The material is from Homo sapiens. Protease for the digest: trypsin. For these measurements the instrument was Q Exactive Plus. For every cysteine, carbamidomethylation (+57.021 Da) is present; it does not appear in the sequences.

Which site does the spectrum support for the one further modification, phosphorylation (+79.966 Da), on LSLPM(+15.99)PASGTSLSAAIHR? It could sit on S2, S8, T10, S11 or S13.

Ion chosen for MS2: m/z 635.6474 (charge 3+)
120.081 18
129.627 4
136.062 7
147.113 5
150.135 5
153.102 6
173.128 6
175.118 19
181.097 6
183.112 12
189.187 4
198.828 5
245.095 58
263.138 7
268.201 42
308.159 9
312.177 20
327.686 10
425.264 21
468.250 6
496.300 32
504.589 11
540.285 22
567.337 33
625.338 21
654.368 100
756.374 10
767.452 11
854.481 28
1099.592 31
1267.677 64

The signal assigned to y15++ at 756.374, y11 at 1099.592 and y13 at 1267.677 is compatible with S2 and not with S8. On the basis of y15++ at 756.374, y11 at 1099.592 and y13 at 1267.677, the site that fits is S2, not T10. On the basis of y8 at 854.481, y11 at 1099.592 and y13 at 1267.677, the site that fits is S2, not S11. Answer: S2 (LS(+79.97)LPM(+15.99)PASGTSLSAAIHR).

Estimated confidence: confident
Matched peaks: 175.118 -> y1; 312.177 -> y2; 425.264 -> y3; 496.300 -> y4; 567.337 -> y5; 654.368 -> y6; 327.686 -> y6++; 767.452 -> y7; 854.481 -> y8; 1099.592 -> y11; 1267.677 -> y13; 756.374 -> y15++; 504.589 -> y15+++; 625.338 -> y13-H2O++; 183.112 -> b2-H3PO4; 540.285 -> b5-H3PO4; 245.095 -> internal PM(+15.99)